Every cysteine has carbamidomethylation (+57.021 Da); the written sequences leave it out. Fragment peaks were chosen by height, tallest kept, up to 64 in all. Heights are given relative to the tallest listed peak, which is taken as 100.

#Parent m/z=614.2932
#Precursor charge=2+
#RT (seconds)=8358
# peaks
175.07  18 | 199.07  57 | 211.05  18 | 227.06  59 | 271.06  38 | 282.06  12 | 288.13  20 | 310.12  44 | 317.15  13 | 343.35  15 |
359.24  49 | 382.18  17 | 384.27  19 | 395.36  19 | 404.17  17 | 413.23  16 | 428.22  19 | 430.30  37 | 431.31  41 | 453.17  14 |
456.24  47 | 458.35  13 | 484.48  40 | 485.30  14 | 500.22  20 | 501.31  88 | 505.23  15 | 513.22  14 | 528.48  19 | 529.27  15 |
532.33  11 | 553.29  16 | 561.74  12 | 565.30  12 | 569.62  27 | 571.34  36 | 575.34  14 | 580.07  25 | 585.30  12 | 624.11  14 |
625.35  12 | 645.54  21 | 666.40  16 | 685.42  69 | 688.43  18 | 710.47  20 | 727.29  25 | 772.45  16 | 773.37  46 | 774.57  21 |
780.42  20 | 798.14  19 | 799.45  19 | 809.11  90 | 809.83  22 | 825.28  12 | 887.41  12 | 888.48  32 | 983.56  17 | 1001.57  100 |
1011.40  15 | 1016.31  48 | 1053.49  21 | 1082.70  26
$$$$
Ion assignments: none
Suggested sequence: unidentified
Measured neutral mass: 1226.572 Da

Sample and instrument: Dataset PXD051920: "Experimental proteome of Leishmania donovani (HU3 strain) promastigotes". Taxon: Leishmania donovani. Mid-log promastigotes lysed in SDS/urea buffer; S-Trap trypsin digestion or short-run SDS-PAGE in-gel digestion with trypsin or chymotrypsin; C18 desalting; nanoLC (180 min gradient, C18) on LTQ-Orbitrap Velos Pro, top-20 DDA with dynamic exclusion. Sample conditions: strain: HU3; material: promastigote cells; time: mid-logarithmic growth phase; medium: RPMI with 10% fetal bovine serum and hemin. Proteolysis: trypsin. Which instrument? LTQ Orbitrap Velos. MS2 resolution: low (0.5 m/z tolerance).